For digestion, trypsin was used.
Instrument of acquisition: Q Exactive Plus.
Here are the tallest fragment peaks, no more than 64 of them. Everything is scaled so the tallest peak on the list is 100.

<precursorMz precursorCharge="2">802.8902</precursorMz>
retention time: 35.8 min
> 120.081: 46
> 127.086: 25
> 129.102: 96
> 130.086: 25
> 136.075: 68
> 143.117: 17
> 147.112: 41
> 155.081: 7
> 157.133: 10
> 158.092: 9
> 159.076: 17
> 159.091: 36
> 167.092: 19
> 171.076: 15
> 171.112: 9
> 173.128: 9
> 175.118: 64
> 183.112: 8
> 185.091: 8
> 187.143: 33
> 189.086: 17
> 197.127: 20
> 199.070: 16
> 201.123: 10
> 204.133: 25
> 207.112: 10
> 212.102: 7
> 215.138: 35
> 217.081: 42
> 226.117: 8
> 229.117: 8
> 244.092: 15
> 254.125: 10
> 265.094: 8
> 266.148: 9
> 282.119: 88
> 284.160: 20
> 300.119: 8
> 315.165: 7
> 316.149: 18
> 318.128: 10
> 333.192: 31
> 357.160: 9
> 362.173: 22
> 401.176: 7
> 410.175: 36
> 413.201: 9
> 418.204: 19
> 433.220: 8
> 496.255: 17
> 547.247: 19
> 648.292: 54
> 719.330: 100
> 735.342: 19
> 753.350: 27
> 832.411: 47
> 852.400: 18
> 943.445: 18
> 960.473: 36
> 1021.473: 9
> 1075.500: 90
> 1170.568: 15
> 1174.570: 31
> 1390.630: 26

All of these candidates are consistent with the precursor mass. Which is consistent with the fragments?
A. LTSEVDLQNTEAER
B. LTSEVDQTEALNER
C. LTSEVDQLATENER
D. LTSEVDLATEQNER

The answer is C. Matching the b and y ions to the spectrum gives 7 for A, 8 for B, 11 for C and 7 for D.

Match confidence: 99%
Annotated peaks: 175.12 [y1+ +R]; 418.20 [y3+ +NE]; 547.25 [y4+ +E]; 648.29 [y5+ +T]; 719.33 [y6+ +A]; 832.41 [y7+ +L]; 960.47 [y8+ +Q]; 1075.50 [y9+ +D]; 1174.57 [y10+ +V]; 1390.63 [y12+ +SE]; 215.14 [b2+ +LT]; 158.09 [y1-NH3+]; 401.18 [y3-NH3+]; 943.45 [y8-NH3+]; 197.13 [b2-H2O+]; 284.16 [b3-H2O+]; 413.20 [b4-H2O+]; 187.14 [a2+]; 171.08 [int(TS-H2O)]; 189.09 [int(TS)]; 199.07 [int(SE-H2O)]; 201.12 [int(EV-CO)]; 217.08 [int(SE)]; 229.12 [int(EV)]; 244.09 [int(DQ)]; 300.12 [int(TSE-H2O)]; 316.15 [int(SEV)]; 318.13 [int(TSE)]